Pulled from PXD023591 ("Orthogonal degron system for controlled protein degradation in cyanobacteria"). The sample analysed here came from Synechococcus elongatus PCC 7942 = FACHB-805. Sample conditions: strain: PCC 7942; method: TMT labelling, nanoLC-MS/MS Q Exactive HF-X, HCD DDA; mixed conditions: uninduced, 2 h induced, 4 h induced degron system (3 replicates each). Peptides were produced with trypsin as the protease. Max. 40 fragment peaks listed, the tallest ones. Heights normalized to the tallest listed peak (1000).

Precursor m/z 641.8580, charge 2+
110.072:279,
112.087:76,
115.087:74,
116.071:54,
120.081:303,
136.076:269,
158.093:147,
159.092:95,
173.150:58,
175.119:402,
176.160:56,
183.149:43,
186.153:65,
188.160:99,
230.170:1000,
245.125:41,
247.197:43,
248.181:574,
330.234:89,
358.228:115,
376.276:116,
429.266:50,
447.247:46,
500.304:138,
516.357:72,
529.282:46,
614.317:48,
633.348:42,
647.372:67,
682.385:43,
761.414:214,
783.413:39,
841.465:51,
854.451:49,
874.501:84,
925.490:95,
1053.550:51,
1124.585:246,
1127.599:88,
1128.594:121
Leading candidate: [+229.1629]-QAAFNLFSR - 99%
Formula: C56[13C]4H92N15[15N]O15; Calculated mass: 1281.7033 Da; Share of listed intensity explained: 53%; Backbone bonds with an ion: 7 of 8; Protein: Ycf51-like protein (Synpcc7942_1786, Q31MA3); Location: 103-111; Measured neutral mass: 1281.701 Da
Assignments: 112.087: imm. R-17, 120.081: imm. F, 158.093: y1-17, 175.119: y1, 230.170: cleaved tag, 245.125: y2-17, 330.234: a1, 358.228: b1, 429.266: b2, 500.304: b3, 633.348: p-17^2+, 647.372: b4, 761.414: b5, 783.413: y6, 854.451: y7, 874.501: b6, 925.490: y8